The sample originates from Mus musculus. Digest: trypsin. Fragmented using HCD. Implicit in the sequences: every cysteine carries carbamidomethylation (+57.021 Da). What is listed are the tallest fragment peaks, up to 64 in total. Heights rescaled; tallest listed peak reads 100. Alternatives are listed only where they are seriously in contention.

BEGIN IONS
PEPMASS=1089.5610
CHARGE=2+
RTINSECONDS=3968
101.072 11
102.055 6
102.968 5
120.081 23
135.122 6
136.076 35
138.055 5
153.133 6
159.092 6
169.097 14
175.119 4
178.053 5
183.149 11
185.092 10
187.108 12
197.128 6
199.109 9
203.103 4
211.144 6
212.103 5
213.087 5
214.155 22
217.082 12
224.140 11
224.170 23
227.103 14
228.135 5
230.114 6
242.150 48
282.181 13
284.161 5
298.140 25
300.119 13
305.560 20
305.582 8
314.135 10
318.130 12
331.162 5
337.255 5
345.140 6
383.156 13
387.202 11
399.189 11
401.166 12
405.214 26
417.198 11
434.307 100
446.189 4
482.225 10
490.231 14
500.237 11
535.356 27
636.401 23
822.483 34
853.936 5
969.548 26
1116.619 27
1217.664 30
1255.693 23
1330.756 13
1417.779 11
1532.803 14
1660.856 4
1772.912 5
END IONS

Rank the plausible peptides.
VSETTQDSLTFFWTTPLAK[+6.0201]
Confidence: very high, 99%
Alternatives: none found

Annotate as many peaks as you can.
[(101.072, "immonium Q"), (102.055, "immonium E"), (120.081, "immonium F"), (135.122, "y1-H2O"), (153.133, "y1"), (159.092, "immonium W"), (169.097, "b2-H2O"), (183.149, "internal PL-CO"), (185.092, "internal TT-H2O"), (187.108, "b2"), (199.109, "internal TP"), (203.103, "internal TT"), (211.144, "internal PL"), (212.103, "internal TQ-H2O"), (217.082, "internal SE"), (224.170, "y2"), (230.114, "internal TQ"), (282.181, "internal PLA"), (298.140, "b3-H2O"), (300.119, "internal SET-H2O"), (318.130, "internal SET"), (331.162, "internal TTQ"), (337.255, "y3"), (345.140, "internal TQD"), (399.189, "b4-H2O"), (417.198, "b4"), (434.307, "y4"), (446.189, "internal TTQD"), (500.237, "b5-H2O"), (535.356, "y5"), (636.401, "y6"), (822.483, "y7"), (969.548, "y8"), (1116.619, "y9"), (1217.664, "y10"), (1330.756, "y11"), (1417.779, "y12"), (1532.803, "y13"), (1660.856, "y14")]

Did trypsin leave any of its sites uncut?
No missed sites.

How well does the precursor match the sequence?
From the calculated m/z, 1089.5567, an error of +4.0 ppm follows.

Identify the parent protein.
Tenascin (Tnc, Q80YX1), residues 993 to 1011.

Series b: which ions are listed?
b2 and b4.